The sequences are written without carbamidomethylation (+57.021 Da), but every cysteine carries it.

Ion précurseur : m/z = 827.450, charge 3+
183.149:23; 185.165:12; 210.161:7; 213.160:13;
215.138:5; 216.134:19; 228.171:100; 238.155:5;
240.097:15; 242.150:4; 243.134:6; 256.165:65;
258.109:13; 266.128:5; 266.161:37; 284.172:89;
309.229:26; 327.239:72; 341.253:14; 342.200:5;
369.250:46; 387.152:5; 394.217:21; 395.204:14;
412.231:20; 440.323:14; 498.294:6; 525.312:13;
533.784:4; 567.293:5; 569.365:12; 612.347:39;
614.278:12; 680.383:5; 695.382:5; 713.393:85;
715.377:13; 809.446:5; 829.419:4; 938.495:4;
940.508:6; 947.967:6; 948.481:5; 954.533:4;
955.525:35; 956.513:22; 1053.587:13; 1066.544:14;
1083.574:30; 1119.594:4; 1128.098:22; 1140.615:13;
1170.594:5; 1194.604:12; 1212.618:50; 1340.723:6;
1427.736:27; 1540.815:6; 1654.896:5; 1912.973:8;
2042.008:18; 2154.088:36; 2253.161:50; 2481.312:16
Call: VKVLEQENLSKEQEITSLQHK, probability 0.99
Modified residues: none; Molecular formula: C107H182N30O37; Calculated monoisotopic mass: 2479.3282 Da; Protein's organism: Verticillium dahliae
Interpreted peaks: b(2) (228.171); y(2) (284.172); y(6) (713.393); b(3) (327.239); y(19) (2253.161); y(10) (1212.618); y(5) (612.347); y(2)-18 (266.161); y(18) (2154.088); y(8) (955.525); y(9) (1083.574); y(12) (1427.736); b(3)-18 (309.229); y(3)-18 (394.217); y(3) (412.231); internal-SK (216.134); internal-EQ-18 (240.097); b(4) (440.323); y(3)-17 (395.204); y(9)-17 (1066.544); internal-KVL (341.253); y(4) (525.312); b(10) (1140.615); internal-EQ (258.109); b(9) (1053.587); internal-VL (213.160); b(5) (569.365); internal-VL-28 (185.165); y(10)-18 (1194.604); b(2)-18 (210.161); y(11) (1340.723); internal-LE (243.134); b(8) (940.508); y(16)-17^2+ (947.967); y(13) (1540.815); internal-IT (215.138); internal-EQE (387.152); y(6)-18 (695.382); b(7)-17 (809.446); internal-VLE (342.200); y(8)-17 (938.495); y(9)-17^2+ (533.784); internal-LQ (242.150)

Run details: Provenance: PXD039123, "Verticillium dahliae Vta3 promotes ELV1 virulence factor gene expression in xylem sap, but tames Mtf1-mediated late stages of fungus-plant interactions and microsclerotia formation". The sample derives from Verticillium dahliae JR2. Recorded for this sample: strain: JR2; material: mycelium; medium: potato dextrose medium; time: 5 days growth; extract: GFP-Trap pull-down eluate. Digestion was done with trypsin. MS/MS acquired on Q Exactive HF. Peaks come from MaxQuant's processed lists, in which most multiply charged fragments are given as 1+.